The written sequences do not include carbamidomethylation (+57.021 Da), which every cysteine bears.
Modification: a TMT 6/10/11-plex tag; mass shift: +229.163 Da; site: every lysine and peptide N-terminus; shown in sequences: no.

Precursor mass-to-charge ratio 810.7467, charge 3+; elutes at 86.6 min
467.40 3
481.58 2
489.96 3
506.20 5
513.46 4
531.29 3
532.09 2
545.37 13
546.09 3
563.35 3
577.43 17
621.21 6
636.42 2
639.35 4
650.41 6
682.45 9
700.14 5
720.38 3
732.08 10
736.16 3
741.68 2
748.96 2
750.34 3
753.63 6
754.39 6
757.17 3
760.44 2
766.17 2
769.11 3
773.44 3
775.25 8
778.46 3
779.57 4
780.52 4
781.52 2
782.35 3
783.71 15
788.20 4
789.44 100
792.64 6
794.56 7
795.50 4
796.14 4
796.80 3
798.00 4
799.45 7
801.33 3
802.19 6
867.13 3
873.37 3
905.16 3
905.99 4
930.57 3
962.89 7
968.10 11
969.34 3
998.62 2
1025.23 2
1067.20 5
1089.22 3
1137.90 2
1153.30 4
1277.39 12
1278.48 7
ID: KAM[+15.9949]GYQPLVTMDDAMER, very high, 99%
Modifications: oxidation on M3; Monoisotopic mass: 2429.2159 Da; Precursor mass error: +1.0 ppm; Backbone bonds with an ion: 7 of 16; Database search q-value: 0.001; Protein: Sterol-4-alpha-carboxylate 3-dehydrogenase, decarboxylating (NSDHL, Q15738)
Annotated peaks: [(506.20, "y4"), (621.21, "y5"), (736.16, "y6"), (867.13, "y7"), (968.10, "y8"), (1067.20, "y9"), (1277.39, "y11"), (577.43, "b6++"), (682.45, "b8++"), (732.08, "b9++"), (1278.48, "y11 13C")]

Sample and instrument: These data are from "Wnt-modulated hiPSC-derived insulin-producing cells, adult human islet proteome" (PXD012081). Sample organism: Homo sapiens. Protease: trypsin. The instrument in this experiment was Orbitrap Fusion; ions were fragmented by CID. Fragment masses are of low resolution, good to about 0.5 m/z.